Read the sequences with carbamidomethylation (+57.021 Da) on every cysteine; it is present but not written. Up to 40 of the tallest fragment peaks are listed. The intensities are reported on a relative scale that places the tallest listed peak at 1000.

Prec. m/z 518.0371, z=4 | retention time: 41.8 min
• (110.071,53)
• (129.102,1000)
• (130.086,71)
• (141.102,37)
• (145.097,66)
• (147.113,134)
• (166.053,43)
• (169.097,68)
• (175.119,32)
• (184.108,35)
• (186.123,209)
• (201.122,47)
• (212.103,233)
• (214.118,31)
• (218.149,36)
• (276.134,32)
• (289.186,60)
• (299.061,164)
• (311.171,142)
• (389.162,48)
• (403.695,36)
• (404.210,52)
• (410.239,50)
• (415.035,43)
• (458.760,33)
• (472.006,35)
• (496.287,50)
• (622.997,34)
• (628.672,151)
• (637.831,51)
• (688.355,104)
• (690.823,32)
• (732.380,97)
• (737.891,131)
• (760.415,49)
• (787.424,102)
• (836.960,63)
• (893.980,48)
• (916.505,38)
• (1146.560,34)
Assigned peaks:
ion	m/z
y1+ +K	147.113
y2+ +A	218.149
y3+ +A	289.186
y3++	145.097
y4+ +D	404.210
y7+ +DKL	760.415
y9+ +GV	916.505
y9++	458.760
y11+ +DD	1146.560
y12++ +K	637.831
y13++ +T	688.355
y14++ +V	737.891
y15++ +V	787.424
y16++ +V	836.960
y17++ +N	893.980
y18+++ +P	628.672
b2+ +GK	186.123
b5+ +PNV	496.287
y1-H2O+	129.102
y1-NH3+	130.086
y2-NH3+	201.122
b2-NH3+	169.097
int PN-CO	184.108
int PN	212.103
int NV	214.118
int PNV	311.171
int PNVV	410.239
Putative IDs:
1. GKPNVVVTKDDGVDKLDAAK: near certain
PTMs: none
Elemental formula: C89H153N25O31
Backbone bonds with an ion: 14 of 19
Observed mass: 2068.119 Da
Order not fixed by the main ion series: G1-K2, G12-V13, D14-L16

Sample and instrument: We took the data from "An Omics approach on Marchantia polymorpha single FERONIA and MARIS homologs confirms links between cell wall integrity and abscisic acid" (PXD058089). Organism(s): Marchantia polymorpha. enzyme=trypsin. Measured on Q Exactive Plus (HCD).